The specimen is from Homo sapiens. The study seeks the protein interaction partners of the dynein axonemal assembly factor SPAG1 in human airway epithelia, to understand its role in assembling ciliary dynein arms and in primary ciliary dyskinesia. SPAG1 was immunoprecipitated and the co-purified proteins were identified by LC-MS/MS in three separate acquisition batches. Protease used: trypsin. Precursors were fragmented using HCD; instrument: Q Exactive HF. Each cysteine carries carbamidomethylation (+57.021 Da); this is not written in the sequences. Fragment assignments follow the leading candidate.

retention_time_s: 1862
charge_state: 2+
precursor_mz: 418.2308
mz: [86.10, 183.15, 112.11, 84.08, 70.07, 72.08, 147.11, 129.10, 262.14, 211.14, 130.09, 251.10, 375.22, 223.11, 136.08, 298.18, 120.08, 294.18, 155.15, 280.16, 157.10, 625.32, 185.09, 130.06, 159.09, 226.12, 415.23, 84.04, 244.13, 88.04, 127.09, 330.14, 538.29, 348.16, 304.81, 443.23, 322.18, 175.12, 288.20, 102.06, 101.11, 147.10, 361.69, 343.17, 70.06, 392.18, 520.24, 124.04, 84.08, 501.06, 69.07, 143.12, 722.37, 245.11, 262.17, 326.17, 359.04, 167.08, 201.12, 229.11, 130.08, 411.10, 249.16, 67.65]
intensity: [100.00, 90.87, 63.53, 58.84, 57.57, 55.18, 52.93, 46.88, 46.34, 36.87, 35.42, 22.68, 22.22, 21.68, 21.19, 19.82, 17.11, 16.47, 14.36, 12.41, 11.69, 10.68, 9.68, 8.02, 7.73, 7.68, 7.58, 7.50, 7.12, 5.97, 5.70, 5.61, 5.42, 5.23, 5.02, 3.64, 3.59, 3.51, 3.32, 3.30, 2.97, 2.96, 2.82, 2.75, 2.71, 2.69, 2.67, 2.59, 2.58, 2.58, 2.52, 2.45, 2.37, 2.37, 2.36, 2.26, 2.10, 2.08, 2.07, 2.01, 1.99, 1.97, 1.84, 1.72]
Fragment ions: {"147.11": "y1 +K", "262.14": "y2 +D", "375.22": "y3 +L", "538.29": "y4 +Y", "625.32": "y5 +S", "722.37": "y6 +P", "361.69": "y6++", "211.14": "b2 +IP", "298.18": "b3 +S", "129.10": "y1-H2O", "130.09": "y1-NH3", "244.13": "y2-H2O", "245.11": "y2-NH3", "280.16": "b3-H2O", "443.23": "b4-H2O", "183.15": "a2", "157.10": "internal PS-CO", "167.08": "internal PS-H2O", "185.09": "internal PS", "223.11": "internal SY-CO", "251.10": "internal SY", "330.14": "internal PSY-H2O", "348.16": "internal PSY", "392.18": "internal YLD", "70.07": "imm. P", "84.08": "imm. K-NH3", "86.10": "imm. L/I", "88.04": "imm. D", "101.11": "imm. K", "136.08": "imm. Y"}
ID: IPSYLDK, fairly high or LPSYLDK, very low
I/L variants: identical fragment masses.
Modified residues: none
Chemical formula: C39H62N8O12
Backbone bonds with an ion: 6 of 6